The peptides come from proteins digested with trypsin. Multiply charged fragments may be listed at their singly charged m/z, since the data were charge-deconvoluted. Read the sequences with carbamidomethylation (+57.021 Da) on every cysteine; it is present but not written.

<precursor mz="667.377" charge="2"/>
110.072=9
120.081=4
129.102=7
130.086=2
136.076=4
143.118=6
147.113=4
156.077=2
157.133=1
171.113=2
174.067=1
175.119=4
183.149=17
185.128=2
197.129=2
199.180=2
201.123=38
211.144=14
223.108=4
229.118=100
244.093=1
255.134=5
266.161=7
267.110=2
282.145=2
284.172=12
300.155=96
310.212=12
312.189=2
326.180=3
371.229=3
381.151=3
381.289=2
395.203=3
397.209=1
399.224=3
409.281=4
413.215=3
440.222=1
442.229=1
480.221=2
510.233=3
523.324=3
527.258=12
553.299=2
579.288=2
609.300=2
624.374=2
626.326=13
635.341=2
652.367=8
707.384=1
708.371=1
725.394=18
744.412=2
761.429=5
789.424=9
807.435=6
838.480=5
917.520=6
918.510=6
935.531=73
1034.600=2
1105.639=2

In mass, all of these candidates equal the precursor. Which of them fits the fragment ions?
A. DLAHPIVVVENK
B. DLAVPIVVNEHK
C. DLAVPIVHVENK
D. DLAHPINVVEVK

B = DLAVPIVVNEHK. b and y ions matched: 5 for A, 13 for B, 10 for C and 5 for D.

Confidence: 99%
Annotation: [(110.072, "imm(H)"), (129.102, "y1-H2O"), (130.086, "y1-NH3"), (143.118, "int. AV-CO"), (147.113, "y1"), (157.133, "int. LA-CO"), (171.113, "int. AV"), (183.149, "int. PI-CO"), (185.128, "int. LA"), (197.129, "int. VP"), (201.123, "a2"), (211.144, "int. PI"), (229.118, "b2"), (244.093, "int. NE"), (266.161, "y2-H2O"), (267.110, "int. EH"), (282.145, "b3-H2O"), (284.172, "y2"), (300.155, "b3"), (310.212, "int. VPI"), (371.229, "a4"), (381.151, "int. NEH"), (395.203, "y3-H2O"), (399.224, "b4"), (409.281, "int. VPIV"), (413.215, "y3"), (442.229, "int. VVNE"), (480.221, "int. VNEH"), (510.233, "y4-NH3"), (523.324, "int. PIVVN"), (527.258, "y4"), (609.300, "y5-NH3"), (626.326, "y5"), (652.367, "int. PIVVNE"), (707.384, "y6-H2O"), (708.371, "y6-NH3"), (725.394, "y6"), (838.480, "y7"), (917.520, "y8-H2O"), (918.510, "y8-NH3"), (935.531, "y8"), (1034.600, "y9"), (1105.639, "y10")]